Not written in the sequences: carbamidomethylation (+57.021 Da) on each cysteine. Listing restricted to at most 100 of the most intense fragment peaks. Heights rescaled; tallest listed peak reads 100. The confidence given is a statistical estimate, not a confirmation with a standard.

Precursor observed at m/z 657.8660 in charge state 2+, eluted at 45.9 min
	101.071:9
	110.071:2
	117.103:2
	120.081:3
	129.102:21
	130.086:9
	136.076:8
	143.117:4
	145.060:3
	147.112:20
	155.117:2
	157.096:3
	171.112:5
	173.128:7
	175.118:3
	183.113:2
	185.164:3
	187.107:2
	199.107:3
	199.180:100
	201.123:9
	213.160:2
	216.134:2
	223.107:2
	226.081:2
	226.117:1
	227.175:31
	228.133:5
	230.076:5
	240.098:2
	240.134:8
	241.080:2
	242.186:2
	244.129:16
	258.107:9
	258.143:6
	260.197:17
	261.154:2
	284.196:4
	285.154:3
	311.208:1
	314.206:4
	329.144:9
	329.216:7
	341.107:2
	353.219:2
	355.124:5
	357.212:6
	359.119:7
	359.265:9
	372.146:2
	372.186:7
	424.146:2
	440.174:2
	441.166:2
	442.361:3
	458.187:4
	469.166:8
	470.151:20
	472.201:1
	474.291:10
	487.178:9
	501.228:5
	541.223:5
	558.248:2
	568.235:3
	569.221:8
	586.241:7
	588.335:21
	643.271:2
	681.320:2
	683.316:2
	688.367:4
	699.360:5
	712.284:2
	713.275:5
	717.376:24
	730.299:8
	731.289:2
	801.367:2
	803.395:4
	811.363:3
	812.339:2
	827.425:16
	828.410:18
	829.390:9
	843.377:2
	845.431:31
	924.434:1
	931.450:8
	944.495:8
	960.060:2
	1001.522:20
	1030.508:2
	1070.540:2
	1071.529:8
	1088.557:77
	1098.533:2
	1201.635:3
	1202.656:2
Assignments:
199.180  a2
1088.557  y10
227.175  b2
845.431  y7
717.376  y6
588.335  y5
129.102  y1-H2O
1001.522  y9
147.112  y1
828.410  y7-NH3
260.197  y2
827.425  y7-H2O
244.129  internal-SGV
474.291  y4
130.086  y1-NH3
487.178  internal-QEND
329.144  internal-NDV
201.123  internal-LS
258.107  internal-QE
101.071  imm(Q)
359.265  y3
1071.529  y10-NH3
240.134  internal-LSG-H2O
944.495  y8
359.119  internal-END
173.128  internal-LS-CO
372.186  internal-SGVQ
357.212  internal-LSGV
258.143  internal-LSG
230.076  internal-ND
699.360  y6-H2O
228.133  internal-VQ
458.187  internal-ENDV
314.206  b3
185.164  internal-VL-CO
1201.635  y11
145.060  internal-SG
285.154  internal-GVQ
157.096  internal-GV
1070.540  y10-H2O
341.107  internal-END-H2O
183.113  internal-LS-H2O
240.098  internal-QE-H2O
353.219  b4-H2O
242.186  y2-H2O
213.160  internal-VL
226.117  internal-SGV-H2O
Possible sequences:
  ILSGVQENDVLK (99%)
Mods: none
Formula: C57H99N15O20
Calculated monoisotopic mass: 1313.7191 Da
Share of listed intensity explained: 75%
Cleavages seen: 11 of 11
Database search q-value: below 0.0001
Protein: Efflux transporter, RND family, MFP subunit (HMPREF9195_01036, A0AA87NSP7)
Measured neutral mass: 1313.717 Da
Likely also present: GLLVQDTANNIR/2 at m/z 657.36, with b2 171.112, y1 175.118, b3 284.196, y6 688.367, y7 803.395, y8 931.450

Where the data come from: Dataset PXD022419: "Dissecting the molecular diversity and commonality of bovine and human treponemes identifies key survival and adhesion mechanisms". Experimental condition: material: cell pellet. Proteins were proteolysed with trypsin. The mass spectrometer used for acquisition was Q Exactive.